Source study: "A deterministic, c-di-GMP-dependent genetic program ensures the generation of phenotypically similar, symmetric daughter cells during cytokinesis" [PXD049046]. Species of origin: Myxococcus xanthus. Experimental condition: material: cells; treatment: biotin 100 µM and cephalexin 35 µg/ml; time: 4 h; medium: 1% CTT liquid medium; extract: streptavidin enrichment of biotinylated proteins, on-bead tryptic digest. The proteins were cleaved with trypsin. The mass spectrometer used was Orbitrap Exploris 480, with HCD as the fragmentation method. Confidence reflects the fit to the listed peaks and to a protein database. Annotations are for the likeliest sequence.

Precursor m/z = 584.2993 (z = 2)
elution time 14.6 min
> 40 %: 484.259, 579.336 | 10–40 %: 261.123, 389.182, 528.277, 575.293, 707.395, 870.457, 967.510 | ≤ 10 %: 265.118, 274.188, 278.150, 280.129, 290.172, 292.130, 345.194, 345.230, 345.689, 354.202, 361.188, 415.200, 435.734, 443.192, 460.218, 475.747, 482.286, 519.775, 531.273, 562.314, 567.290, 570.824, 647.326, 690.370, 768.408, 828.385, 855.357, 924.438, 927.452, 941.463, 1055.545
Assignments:
y2	274.188
y4	482.286
y5	579.336
y5²⁺	290.172
y6	707.395
y6²⁺	354.202
y7	870.457
y7²⁺	435.734
y8	967.510
y8²⁺	484.259
y9²⁺	519.775
y5-NH3	562.314
y6-NH3	690.370
y6-NH3²⁺	345.689
y8-NH3²⁺	475.747
b3-H2O	280.129
b4-H2O	443.192
prec-H2O²⁺	575.293
int PY	261.123
int YQ	292.130
int PYQ	389.182
int APYQ	460.218
Proposed peptide: EAPYQPHAVR (high)
Molecular formula: C52H78N16O15; Monoisotopic mass: 1166.5833 Da; Bond coverage: 7 of 9; Precursor neutral mass: 1166.584 Da